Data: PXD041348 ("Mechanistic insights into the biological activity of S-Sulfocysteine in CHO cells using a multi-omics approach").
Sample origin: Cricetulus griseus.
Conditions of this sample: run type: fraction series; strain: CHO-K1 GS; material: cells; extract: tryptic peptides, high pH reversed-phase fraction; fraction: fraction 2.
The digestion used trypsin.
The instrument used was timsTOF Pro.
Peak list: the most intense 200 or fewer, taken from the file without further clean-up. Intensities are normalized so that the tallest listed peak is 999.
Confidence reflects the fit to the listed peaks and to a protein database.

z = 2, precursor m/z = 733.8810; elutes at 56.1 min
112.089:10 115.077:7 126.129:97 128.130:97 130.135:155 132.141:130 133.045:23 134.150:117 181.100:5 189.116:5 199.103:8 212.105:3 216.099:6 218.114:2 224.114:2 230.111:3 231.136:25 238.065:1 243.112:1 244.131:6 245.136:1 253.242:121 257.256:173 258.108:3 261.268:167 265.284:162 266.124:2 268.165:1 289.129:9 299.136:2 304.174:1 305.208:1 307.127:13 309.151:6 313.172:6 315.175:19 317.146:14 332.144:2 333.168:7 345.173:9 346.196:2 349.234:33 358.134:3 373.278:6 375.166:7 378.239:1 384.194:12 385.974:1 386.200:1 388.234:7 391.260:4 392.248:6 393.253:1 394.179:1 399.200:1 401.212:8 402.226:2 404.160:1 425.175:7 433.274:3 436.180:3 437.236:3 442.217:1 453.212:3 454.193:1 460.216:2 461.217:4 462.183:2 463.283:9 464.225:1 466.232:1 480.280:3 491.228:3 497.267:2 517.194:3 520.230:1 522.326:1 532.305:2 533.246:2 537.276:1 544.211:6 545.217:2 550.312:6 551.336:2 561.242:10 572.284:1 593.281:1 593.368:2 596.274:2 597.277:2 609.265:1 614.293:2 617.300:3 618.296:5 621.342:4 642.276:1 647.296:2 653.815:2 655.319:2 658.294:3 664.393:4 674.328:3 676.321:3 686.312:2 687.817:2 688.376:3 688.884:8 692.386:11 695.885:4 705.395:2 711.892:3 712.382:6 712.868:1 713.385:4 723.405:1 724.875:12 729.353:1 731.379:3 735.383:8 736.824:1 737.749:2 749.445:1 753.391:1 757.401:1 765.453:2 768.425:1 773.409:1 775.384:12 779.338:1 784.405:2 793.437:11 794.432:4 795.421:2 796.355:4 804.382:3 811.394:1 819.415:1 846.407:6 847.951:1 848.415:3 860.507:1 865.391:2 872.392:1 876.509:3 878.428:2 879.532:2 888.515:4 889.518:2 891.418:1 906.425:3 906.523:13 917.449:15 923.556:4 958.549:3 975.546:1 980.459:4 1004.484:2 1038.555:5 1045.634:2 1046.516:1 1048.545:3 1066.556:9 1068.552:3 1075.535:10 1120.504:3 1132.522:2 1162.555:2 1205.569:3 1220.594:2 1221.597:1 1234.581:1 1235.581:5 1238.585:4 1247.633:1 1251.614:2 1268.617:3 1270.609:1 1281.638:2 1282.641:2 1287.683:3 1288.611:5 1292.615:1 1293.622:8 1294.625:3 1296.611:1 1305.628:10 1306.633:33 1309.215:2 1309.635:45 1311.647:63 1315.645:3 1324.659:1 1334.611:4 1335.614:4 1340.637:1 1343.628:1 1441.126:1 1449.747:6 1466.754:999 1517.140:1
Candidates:
  [TMTpro]-SASAATIC[Carbamidomethyl]PER - 0.90
Molecular formula: C54[13C]7H104N16[15N]2O21S
Calculated mass: 1465.7520 Da
Bonds covered: 8 of 10
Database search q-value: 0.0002
Protein: Serine protease HTRA1 (Htra1, A0A8C2MY60)
Stretches of unproven order: P9-R11
Annotated peaks: reporter (126.129) | reporter (128.130) | reporter (130.135) | reporter (132.141) | reporter (134.150) | y3-NH3+ (384.194) | b1+ (392.248) | b1+ isotope (393.253) | y3+ (401.212) | b2+ (463.283) | a3+ (522.326) | b3-H2O+ (532.305) | y4-NH3+ (544.211) | y4-NH3+ isotope (545.217) | b3+ (550.312) | y4+ (561.242) | b4+ (621.342) | a5+ (664.393) | y5+ (674.328) | b5+ (692.386) | p-H2O++ (724.875) | y6+ (775.384) | b6+ (793.437) | y7+ (846.407) | b7-H2O+ (888.515) | b7-H2O+ isotope (889.518) | b7+ (906.523) | y8+ (917.449) | y9+ (1004.484) | a8+ (1038.555) | b8-H2O+ (1048.545) | b8+ (1066.556) | y10+ (1075.535) | p+ (1466.754)